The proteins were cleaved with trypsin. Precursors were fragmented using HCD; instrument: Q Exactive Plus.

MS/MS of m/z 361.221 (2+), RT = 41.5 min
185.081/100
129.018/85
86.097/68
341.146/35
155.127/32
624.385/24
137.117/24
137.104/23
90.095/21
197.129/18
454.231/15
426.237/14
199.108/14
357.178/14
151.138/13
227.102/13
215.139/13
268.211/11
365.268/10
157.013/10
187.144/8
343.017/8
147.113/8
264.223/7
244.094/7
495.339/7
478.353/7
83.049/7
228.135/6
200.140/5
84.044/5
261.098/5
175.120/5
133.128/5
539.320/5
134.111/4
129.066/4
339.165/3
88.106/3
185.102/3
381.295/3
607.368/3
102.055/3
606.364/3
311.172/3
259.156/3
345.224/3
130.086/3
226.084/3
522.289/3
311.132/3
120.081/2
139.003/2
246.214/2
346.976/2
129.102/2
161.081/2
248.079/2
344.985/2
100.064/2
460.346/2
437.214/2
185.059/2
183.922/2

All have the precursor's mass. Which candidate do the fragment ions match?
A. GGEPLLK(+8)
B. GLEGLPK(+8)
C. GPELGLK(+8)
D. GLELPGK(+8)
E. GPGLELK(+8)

A

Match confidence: 0.90
Fragment annotation: {"155.127": "y(1)", "268.211": "y(2)", "381.295": "y(3)", "478.353": "y(4)", "244.094": "b(3)", "341.146": "b(4)", "454.231": "b(5)", "137.117": "y(1)-H2O", "226.084": "b(3)-H2O", "426.237": "a(5)", "84.044": "imm. E-H2O", "86.097": "imm. L/I", "102.055": "imm. E"}